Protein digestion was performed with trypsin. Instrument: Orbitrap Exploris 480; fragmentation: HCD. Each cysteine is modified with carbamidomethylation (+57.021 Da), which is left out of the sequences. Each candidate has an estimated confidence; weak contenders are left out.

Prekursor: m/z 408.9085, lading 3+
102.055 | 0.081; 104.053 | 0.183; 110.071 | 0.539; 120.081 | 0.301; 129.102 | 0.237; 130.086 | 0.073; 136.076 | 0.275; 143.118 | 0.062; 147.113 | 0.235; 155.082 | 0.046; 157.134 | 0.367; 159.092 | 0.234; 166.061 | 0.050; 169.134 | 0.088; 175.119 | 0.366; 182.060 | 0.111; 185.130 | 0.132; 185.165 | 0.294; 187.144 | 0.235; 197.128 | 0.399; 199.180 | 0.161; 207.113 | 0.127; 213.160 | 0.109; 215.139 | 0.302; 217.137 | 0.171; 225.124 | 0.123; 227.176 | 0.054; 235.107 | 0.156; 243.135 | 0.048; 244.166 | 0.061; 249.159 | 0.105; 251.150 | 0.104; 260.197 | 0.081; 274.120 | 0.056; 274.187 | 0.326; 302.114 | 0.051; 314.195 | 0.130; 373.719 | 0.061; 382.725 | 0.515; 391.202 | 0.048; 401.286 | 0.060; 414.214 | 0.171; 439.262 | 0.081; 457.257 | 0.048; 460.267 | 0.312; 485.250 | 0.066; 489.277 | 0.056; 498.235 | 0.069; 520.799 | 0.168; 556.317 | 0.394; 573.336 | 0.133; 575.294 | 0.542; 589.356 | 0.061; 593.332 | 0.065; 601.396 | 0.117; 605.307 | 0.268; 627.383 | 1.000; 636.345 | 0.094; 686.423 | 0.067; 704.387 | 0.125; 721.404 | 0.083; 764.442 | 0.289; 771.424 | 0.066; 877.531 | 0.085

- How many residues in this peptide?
  The peptide has 10 residues.

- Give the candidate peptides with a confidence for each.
  LAYIHPELIR (very high)

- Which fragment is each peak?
  * 102.06 = Imm-E
* 110.07 = Imm-H
* 136.08 = Imm-Y
* 157.13 = a2
* 175.12 = y1
* 185.13 = b2
* 314.20 = y5²⁺
* 373.72 = y6-H2O²⁺
* 382.73 = y6²⁺
* 401.29 = y3
* 414.21 = YIH internal
* 439.26 = y7²⁺
* 485.25 = AYIH internal
* 520.80 = y8²⁺
* 556.32 = y9²⁺
* 627.38 = y5
* 764.44 = y6
* 877.53 = y7

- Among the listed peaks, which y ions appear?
  y1, y3, y5, y6, y7, y8 and y9.

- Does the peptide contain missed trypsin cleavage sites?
  No, none.

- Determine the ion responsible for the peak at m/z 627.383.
  m/z 627.383 is due to y5, that is, the last 5 residues (PELIR), charge 1+.

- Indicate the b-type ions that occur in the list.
  b2.